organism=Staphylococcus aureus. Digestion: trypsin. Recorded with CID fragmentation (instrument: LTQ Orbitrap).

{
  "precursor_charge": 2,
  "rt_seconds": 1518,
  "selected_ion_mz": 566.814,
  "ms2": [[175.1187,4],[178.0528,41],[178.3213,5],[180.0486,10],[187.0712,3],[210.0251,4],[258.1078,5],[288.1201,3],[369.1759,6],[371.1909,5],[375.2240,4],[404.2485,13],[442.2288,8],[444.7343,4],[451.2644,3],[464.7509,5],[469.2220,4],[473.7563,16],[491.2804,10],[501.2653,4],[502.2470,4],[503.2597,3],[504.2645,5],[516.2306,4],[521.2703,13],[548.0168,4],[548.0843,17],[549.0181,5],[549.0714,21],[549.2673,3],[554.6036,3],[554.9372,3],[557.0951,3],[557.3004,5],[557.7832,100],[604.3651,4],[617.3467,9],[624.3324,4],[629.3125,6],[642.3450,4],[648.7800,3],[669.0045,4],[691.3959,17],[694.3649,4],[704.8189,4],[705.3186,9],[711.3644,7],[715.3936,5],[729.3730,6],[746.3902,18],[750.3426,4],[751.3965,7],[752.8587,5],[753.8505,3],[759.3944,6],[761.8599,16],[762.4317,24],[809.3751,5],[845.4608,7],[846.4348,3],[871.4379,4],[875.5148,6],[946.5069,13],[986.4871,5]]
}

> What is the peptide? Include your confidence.
GEALASISSVAK, firm

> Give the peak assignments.
y4 (404.2485) | y5 +S (491.2804) | y6 +I (604.3651) | y7 +S (691.3959) | y8 +A (762.4317) | y9 +L (875.5148) | b2 +GE (187.0712) | b3 +A (258.1078) | b4 +L (371.1909) | b5 +A (442.2288) | b7 +SI (642.3450) | b8 +S (729.3730) | b7-H2O (624.3324) | b8-H2O (711.3644)

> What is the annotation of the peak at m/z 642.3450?
The ion at m/z 642.3450 is b7, corresponding to the first 7 residues (GEALASI), charge 1+.

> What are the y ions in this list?
y4, y5, y6, y7, y8 and y9.